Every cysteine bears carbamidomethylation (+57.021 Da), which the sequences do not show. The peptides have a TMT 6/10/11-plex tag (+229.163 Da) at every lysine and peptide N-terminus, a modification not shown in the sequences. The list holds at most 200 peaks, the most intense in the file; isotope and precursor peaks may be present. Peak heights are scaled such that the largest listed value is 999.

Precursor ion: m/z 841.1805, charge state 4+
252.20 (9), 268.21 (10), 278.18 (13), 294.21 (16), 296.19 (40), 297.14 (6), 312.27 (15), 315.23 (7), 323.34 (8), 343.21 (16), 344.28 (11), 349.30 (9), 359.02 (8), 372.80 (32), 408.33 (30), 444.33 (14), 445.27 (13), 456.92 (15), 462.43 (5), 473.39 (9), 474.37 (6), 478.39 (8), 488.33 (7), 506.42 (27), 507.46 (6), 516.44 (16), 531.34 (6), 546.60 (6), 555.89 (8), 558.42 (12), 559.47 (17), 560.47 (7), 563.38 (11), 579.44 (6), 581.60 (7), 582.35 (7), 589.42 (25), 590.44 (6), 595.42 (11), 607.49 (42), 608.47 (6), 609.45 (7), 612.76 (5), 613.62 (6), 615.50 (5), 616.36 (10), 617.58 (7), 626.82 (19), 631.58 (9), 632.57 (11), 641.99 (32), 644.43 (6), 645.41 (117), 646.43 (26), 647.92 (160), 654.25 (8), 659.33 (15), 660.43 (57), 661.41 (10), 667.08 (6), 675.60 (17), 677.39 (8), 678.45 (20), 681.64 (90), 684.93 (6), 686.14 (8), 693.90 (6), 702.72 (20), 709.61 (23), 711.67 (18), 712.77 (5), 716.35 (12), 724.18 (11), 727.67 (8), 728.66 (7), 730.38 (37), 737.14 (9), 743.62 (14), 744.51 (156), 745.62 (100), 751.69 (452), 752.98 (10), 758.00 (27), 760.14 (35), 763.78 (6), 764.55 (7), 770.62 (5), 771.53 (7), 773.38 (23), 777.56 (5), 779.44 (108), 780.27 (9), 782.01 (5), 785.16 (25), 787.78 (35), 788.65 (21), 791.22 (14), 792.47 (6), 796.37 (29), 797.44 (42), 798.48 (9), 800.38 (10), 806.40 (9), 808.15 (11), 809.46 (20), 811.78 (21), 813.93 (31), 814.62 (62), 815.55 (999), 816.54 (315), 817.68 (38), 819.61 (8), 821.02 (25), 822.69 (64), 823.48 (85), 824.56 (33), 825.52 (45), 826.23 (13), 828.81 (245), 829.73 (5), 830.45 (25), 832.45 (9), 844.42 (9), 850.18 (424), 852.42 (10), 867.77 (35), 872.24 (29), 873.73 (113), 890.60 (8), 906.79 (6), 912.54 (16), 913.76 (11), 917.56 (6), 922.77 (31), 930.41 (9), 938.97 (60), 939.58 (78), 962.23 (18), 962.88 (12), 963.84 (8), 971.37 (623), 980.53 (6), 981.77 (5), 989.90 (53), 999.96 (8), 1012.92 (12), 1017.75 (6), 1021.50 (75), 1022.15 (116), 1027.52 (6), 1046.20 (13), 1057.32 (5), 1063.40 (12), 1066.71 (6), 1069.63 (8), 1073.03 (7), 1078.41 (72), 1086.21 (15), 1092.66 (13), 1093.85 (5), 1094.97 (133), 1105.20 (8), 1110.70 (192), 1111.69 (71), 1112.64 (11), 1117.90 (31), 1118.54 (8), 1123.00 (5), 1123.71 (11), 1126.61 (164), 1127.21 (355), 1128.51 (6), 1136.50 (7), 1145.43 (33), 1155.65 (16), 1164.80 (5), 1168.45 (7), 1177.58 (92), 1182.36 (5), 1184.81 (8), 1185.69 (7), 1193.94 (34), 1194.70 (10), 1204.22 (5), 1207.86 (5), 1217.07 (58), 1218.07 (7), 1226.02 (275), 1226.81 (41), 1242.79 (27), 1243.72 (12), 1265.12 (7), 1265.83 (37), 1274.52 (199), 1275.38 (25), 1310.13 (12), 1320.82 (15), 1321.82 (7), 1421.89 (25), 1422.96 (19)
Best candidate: GTQEVAPPTPLTPTSHTANTSPRPVSGM(+15.99)ER
Est. probability: 98%
Could also be: none
Modifications: oxidation on M28
Elemental formula: C139[13C]4H234N41[15N]O49S
Matched intensity: 58%
Bonds covered: 11 of 29
Source protein: Casein kinase I isoform delta (CSNK1D, P48730)
Protein's organism: Homo sapiens
Measured neutral mass: 3360.693 Da
Marked peaks: 709.61 y13 2+ | 828.81 y15 2+ | 872.24 y16 2+ | 647.92 y18 3+ | 1021.50 y19 2+ | 681.64 y19 3+ | 1078.41 y20 2+ | 1126.61 y21 2+ | 751.69 y21 3+ | 1226.02 y23 2+ | 1274.52 y24 2+ | 850.18 y24 3+ | 873.73 y25 3+ | 645.41 b4 | 744.51 b5 | 815.55 b6 | 1110.70 b9 | 1421.89 b12 | 773.38 y7-H2O | 797.44 b6-H2O | 971.37 y18 2+ or b27 3+ | 646.43 b4 13C | 798.48 b6-H2O 13C | 816.54 b6 13C | 1111.69 b9 13C | 1422.96 b12 13C

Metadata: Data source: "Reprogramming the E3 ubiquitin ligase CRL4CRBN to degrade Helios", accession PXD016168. Sample from Homo sapiens. Recorded for this sample: run type: fraction series; strain: Jurkat; material: cells; health: T-cell acute lymphoblastic leukemia cell line; time: 4 hours; tmt channels: vehicle (DMSO) x3, ALV1 1 µM, ALV2 1 µM; fraction: 18. Digestion of the proteins employed trypsin. Mass spectrometer: Orbitrap Fusion Lumos. Fragmentation method: CID. MS2 resolution: low (0.5 m/z tolerance).